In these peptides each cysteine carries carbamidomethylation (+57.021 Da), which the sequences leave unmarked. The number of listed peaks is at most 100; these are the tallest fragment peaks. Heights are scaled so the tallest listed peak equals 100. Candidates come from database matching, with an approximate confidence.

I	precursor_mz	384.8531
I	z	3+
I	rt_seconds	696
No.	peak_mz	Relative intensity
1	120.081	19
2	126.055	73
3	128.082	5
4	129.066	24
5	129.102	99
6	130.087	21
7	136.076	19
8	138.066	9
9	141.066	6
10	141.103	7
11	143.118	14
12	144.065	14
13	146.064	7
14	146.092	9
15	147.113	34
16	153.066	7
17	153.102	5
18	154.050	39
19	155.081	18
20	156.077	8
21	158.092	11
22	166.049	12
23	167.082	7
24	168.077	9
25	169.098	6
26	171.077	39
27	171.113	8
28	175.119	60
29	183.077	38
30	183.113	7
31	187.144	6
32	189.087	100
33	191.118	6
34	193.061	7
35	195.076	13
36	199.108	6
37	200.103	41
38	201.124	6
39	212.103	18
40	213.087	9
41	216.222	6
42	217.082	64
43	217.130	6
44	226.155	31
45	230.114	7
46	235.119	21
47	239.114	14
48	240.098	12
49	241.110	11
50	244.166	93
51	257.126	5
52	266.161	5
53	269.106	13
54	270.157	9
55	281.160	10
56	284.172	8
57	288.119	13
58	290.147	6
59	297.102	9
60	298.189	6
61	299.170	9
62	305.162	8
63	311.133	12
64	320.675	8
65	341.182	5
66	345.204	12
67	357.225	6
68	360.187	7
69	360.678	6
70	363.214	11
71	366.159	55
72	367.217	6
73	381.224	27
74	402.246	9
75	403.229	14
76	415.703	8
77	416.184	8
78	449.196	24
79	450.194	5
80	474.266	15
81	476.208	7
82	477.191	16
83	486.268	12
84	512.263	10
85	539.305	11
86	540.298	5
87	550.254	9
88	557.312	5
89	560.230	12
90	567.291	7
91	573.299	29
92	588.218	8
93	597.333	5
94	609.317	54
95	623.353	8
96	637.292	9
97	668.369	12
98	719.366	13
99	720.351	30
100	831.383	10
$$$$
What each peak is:
147.113	y1
244.166	y2
381.224	y3
191.118	y3²⁺
512.263	y4
609.317	y5
305.162	y5²⁺
217.082	b2
288.119	b3
129.102	y1-H2O
130.087	y1-NH3
226.155	y2-H2O
363.214	y3-H2O
720.351	y6-NH3
360.678	y6-NH3²⁺
189.087	a2
366.159	internal-PMH
First choice: SEAQQPMHPK
Probability correct: 99%
Mods: none | Calculated mass: 1151.5393 Da | Backbone bonds with an ion: 7 of 9 | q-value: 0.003 | Protein match: LIM domain and actin-binding protein 1 (Lima1, Q9ERG0) | Location: 348-357 | Species: Mus musculus | Precursor neutral mass: 1151.537 Da

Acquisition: Source species: Mus musculus. Sample conditions: material: prostate; treatment: untreated; time: 8 weeks. Proteins were proteolysed with trypsin. Mass spectrometer Q Exactive, fragmentation HCD.